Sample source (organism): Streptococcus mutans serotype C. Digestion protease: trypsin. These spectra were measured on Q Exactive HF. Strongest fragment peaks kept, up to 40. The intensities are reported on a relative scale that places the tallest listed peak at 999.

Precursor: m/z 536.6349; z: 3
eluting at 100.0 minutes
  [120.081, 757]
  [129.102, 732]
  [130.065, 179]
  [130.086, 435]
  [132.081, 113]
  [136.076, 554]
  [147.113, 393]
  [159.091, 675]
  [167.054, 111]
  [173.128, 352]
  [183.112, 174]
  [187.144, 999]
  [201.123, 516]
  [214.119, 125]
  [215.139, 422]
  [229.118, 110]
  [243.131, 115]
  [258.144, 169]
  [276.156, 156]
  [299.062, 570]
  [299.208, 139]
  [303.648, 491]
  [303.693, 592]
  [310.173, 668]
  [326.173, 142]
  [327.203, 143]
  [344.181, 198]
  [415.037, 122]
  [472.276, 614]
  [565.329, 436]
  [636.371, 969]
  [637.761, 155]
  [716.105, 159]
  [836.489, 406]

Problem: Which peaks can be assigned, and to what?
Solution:
m/z 147.113: y1 +K
m/z 310.173: y2 +Y
m/z 565.329: y5 +AAI
m/z 636.371: y6 +A
m/z 836.489: y8 +SI
m/z 215.139: b2 +TL
m/z 344.181: b3 +E
m/z 129.102: y1-H2O
m/z 130.086: y1-NH3
m/z 326.173: b3-H2O
m/z 187.144: a2
m/z 173.128: int SL-CO
m/z 183.112: int SL-H2O
m/z 201.123: int SL
m/z 214.119: int AAA
m/z 229.118: int EV
m/z 243.131: int LE
m/z 327.203: int IAAA
m/z 136.076: imm Y

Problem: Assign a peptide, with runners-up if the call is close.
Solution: TLEVESLSIAAAIYK (99%)